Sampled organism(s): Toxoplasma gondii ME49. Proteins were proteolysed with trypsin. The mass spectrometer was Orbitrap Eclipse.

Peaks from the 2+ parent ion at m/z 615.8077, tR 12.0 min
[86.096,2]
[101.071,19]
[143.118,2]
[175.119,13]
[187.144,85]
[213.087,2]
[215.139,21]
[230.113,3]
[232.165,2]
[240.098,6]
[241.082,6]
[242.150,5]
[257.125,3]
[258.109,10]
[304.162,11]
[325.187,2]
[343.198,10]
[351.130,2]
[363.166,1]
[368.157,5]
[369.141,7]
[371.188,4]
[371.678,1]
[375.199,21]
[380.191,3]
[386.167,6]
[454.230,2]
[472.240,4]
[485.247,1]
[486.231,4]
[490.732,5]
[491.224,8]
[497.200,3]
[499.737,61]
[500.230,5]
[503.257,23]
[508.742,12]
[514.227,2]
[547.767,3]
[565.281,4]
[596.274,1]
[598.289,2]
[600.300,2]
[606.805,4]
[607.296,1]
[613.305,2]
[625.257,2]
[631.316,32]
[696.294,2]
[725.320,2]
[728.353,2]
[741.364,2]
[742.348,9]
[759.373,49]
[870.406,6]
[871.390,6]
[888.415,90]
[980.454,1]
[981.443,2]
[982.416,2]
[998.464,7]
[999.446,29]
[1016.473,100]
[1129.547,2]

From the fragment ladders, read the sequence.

For the precursor at m/z 615.8077 in charge state 2+, the neutral mass is 1229.601 Da.

y series (read from the C-terminus; start 19.018, water plus a proton):
y1 175.119: +156.101 = R
y2 304.162: +129.043 = E
y3 375.199: +71.037 = A
y4 503.257: +128.058 = Q
y5 631.316: +128.059 = Q
y6 759.373: +128.057 = Q
y7 888.415: +129.042 = E
y8 1016.473: +128.058 = Q
Intact peptide (MH+) less the final y ion: 214.14 = a gap that fits L/I + T (order open)

b series | from N-terminus | start H+ (1.007):
b2 215.139: +214.132 = a gap that fits L/I + T (order open)
b3 343.198: +128.059 = Q
b4 472.240: +129.042 = E
b5 600.300: +128.060 = Q
b6 728.353: +128.053 = Q

So far the sequence reads <gap 214.132>QEQQQAER, with masses in place of the unread parts.

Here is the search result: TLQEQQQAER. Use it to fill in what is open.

TL weighs 214.132, for the gap of 214.132.
Calculated mass 1229.600 Da; observed 1229.601 Da.

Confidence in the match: 99%
Annotation: Imm-L/I (86.096) | Imm-Q (101.071) | y1 (175.119) | a2 (187.144) | b2 (215.139) | int. QE-CO (230.113) | int. QE-H2O (240.098) | int. LQ (242.150) | int. QQ (257.125) | int. QE (258.109) | y2 (304.162) | b3-H2O (325.187) | b3 (343.198) | int. QEQ-H2O (368.157) | y6-H2O 2+ (371.188) | y6-NH3 2+ (371.678) | y3 (375.199) | y6 2+ (380.191) | int. QEQ (386.167) | b4-H2O (454.230) | b4 (472.240) | y4-H2O (485.247) | y4-NH3 (486.231) | y8-H2O 2+ (499.737) | y8-NH3 2+ (500.230) | y4 (503.257) | y8 2+ (508.742) | int. QEQQ (514.227) | y9 2+ (565.281) | b5 (600.300) | precursor-H2O 2+ (606.805) | precursor-NH3 2+ (607.296) | y5-H2O (613.305) | y5 (631.316) | b6 (728.353) | y6-H2O (741.364) | y6-NH3 (742.348) | y6 (759.373) | y7-H2O (870.406) | y7-NH3 (871.390) | y7 (888.415) | y8-H2O (998.464) | y8-NH3 (999.446) | y8 (1016.473)